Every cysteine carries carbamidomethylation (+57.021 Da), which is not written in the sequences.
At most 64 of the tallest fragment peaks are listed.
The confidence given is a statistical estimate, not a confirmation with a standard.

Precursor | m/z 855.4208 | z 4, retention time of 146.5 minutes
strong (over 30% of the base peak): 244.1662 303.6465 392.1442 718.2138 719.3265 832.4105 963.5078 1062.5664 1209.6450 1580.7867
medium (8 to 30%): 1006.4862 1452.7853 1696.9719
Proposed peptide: EVFEDVLPISNFTDTMELEFVGYELKEPK, 0.60; something else, 0.40
Fragment assignments:
y(2)	244.1662
internal FED	392.1442
b(6)	719.3265
b(7)	832.4105
y(8)	963.5078
y(17)-17^2+	1006.4862
y(9)	1062.5664
y(10)	1209.6450

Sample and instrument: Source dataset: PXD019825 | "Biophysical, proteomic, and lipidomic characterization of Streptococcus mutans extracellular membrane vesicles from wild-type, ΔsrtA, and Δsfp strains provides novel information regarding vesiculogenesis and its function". The sample derives from Streptococcus mutans serotype C. Experimental condition: material: cytoplasmic membrane; medium: Terleckyj defined medium; genotype: srtA deletion. Protease: trypsin. MS/MS acquired on Q Exactive HF.